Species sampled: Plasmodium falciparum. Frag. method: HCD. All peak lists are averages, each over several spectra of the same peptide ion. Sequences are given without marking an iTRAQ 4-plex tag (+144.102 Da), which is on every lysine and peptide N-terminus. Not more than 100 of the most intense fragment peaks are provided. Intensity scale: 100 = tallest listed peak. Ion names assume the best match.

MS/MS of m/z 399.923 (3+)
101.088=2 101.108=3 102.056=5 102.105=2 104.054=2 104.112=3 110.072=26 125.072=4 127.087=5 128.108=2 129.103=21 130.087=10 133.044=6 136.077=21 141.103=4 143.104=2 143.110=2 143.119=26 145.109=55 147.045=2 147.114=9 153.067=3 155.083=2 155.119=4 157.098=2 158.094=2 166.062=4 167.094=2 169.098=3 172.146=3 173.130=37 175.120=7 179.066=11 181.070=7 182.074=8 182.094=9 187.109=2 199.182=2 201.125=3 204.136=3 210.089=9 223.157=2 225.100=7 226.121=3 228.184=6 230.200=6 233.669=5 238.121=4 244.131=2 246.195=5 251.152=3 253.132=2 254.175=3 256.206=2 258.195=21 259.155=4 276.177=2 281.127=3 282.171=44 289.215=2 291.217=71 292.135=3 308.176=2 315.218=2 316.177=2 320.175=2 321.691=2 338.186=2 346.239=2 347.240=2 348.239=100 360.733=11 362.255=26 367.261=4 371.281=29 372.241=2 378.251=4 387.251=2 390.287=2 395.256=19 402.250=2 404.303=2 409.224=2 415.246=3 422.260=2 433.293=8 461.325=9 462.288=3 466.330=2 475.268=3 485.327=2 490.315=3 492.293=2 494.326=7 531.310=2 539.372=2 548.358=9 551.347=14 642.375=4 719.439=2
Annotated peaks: 291.217 [y1 +K]; 348.239 [y2 +G]; 461.325 [y3 +I]; 548.358 [y4 +S]; 282.171 [b1 +H]; 395.256 [b2 +I]; 494.326 [b3 +V]; 551.347 [b4 +G]; 276.177 [b4^2]; 719.439 [b6-18]; 254.175 [a1]; 367.261 [a2]; 466.330 [a3]; 226.121 [GVS-18 internal]; 244.131 [GVS internal]; 110.072 [imm H]; 145.109 [tag ion]
Assignment: HIVGVSIGK
Probability: 99%
Not ruled out: nothing close
Stretches of unproven order: none